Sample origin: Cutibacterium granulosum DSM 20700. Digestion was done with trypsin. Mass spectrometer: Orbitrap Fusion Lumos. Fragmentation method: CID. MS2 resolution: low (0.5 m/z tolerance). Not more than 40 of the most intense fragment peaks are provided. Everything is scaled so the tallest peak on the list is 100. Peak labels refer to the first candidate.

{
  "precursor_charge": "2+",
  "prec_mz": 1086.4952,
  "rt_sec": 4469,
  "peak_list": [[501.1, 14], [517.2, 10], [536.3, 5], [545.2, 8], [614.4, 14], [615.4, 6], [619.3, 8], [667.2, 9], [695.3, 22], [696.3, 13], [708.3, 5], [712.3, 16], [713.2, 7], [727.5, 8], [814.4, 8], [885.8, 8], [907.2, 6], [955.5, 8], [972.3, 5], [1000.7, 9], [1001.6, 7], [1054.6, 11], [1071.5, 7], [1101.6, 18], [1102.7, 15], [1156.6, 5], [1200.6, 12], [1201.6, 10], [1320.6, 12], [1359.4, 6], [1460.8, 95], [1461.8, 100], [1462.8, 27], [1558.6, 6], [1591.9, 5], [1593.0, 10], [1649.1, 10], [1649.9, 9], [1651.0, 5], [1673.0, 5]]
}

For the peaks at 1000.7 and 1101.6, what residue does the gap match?
The gap comes to 100.9. The residue that fits is threonine (T), residue mass 101.0.

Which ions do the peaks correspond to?
501.1 [y3 +YYR]; 614.4 [y4 +L]; 727.5 [y5 +L]; 814.4 [y6 +S]; 1000.7 [y8 +DA]; 1101.6 [y9 +T]; 1200.6 [y10 +V]; 1460.8 [y12 +PY]; 1591.9 [y13 +M]; 1649.1 [y14 +G]; 712.3 [b6]; 972.3 [b8 +PY]; 1071.5 [b9 +V]; 1558.6 [b14]; 695.3 [b6-NH3]; 955.5 [b8-NH3]; 1054.6 [b9-NH3]; 615.4 [y4 13C]; 713.2 [b6 13C]; 1001.6 [y8 13C]; 1102.7 [y9 13C]; 1201.6 [y10 13C]; 1461.8 [y12 13C]; 1649.9 [y14 13C]

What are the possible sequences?
DNMYGMPYVTDASLLYYR
Chance of being right: 99%